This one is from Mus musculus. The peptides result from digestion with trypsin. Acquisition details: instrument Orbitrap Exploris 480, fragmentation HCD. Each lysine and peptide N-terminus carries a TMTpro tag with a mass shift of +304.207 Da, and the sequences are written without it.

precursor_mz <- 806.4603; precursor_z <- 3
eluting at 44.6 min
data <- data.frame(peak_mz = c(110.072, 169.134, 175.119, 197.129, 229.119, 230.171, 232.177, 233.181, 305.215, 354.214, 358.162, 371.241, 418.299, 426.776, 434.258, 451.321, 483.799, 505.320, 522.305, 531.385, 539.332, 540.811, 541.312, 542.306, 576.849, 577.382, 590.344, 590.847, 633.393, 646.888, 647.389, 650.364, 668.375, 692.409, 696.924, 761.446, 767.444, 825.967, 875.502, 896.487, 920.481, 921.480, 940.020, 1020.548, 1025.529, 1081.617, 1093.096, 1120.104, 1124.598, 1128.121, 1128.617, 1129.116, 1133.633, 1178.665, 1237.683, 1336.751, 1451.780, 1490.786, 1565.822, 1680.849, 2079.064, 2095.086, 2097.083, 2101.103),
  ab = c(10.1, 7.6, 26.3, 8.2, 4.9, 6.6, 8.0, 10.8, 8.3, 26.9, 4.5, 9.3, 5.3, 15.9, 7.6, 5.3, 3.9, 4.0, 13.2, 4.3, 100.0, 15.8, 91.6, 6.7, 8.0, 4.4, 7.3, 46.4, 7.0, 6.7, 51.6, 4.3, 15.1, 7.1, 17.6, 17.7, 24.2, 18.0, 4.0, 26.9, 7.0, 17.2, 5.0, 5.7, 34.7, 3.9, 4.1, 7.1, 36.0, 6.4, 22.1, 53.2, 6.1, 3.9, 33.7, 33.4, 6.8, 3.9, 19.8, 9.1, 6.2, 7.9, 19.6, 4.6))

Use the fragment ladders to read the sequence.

The 3+ precursor at m/z 806.4603 corresponds to a neutral mass of 2416.359 Da.

The y ladder begins at 19.018 (water plus a proton) and is read from the C-terminus:
y1 175.119: +156.101 = R
y3 371.241: +196.122 = possibly P + V (order not shown)
y5 539.332: +168.091 = possibly A + P (order not shown)
y6 668.375: +129.043 = E
y7 767.444: +99.069 = V
y8 896.487: +129.043 = E
y9 1025.529: +129.042 = E
y10 1124.598: +99.069 = V
y11 1237.683: +113.085 = L/I
y12 1336.751: +99.068 = V
y13 1451.780: +115.029 = D
y14 1565.822: +114.042 = N
y15 1680.849: +115.027 = D
The whole peptide (MH+) lies 736.52 above the last y ion, matching K(+304.21) with the terminal +304.21

From these steps alone: KDNDVLVEEVE<168.091><196.122>R. L = Leu or Ile.

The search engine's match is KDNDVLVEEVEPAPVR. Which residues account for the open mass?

168.091 Da is PA, whose residues add up to 168.090.
196.122 Da is PV, whose residues add up to 196.121.
Total: 2416.346 Da calculated, 2416.359 Da from the precursor.

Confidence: 99%
Explained peaks: y1 175.119, y3 371.241, y5 539.332, y6 668.375, y7 767.444, y8 896.487, y9 1025.529, y10 1124.598, y11 1237.683, y12 1336.751, y13 1451.780, y14 1565.822, y15 1680.849, b2++ 426.776, b3++ 483.799, b4 1081.617, b4++ 541.312, b5++ 590.847, b6++ 647.389, b7++ 696.924, b8++ 761.446, b9++ 825.967, b10++ 875.502, b11++ 940.020, y3-NH3 354.214, y5-NH3 522.305, y6-H2O 650.364, internal-PV-CO 169.134, internal-PV 197.129, internal-VE 229.119, internal-VEE 358.162, intact tag 305.215